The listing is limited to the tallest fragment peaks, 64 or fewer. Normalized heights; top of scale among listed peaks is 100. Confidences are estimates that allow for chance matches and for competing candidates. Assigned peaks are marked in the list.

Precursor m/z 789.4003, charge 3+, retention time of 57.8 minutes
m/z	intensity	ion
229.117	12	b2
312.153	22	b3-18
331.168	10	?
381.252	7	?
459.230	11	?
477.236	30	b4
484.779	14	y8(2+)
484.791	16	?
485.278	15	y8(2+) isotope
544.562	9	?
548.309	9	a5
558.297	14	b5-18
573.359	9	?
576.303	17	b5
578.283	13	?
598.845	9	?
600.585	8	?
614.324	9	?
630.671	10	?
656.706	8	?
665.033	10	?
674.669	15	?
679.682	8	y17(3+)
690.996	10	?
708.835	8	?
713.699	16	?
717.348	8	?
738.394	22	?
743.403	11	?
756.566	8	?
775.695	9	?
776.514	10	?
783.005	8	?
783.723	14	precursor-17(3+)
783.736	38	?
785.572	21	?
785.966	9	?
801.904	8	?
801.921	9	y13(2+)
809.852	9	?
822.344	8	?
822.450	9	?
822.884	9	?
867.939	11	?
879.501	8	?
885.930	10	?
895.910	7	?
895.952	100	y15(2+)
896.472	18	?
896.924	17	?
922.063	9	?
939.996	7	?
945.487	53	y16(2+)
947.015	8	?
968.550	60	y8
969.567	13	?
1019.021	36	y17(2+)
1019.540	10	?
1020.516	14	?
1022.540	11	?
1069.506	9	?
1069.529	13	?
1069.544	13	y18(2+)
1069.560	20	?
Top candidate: DLTFVGMQFMIDPPRDEVKK
How sure: 90%
Calculated mass: 2365.1810 Da
Precursor error: -0.8 ppm
Explained intensity: 44%
Cleavages seen: 6 of 19
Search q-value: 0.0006
Protein's organism: Candidatus Lokiarchaeum
Neutral mass: 2365.179 Da

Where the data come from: Origin (species): Candidatus Lokiarchaeum ossiferum. Experimental condition: material: formaldehyde-crosslinked cell lysate; treatment: anti-Lokiactin antibody pull-down; extract: immunoprecipitation, on-bead digest. Proteolysis was carried out with trypsin. Spectrometer: timsTOF HT.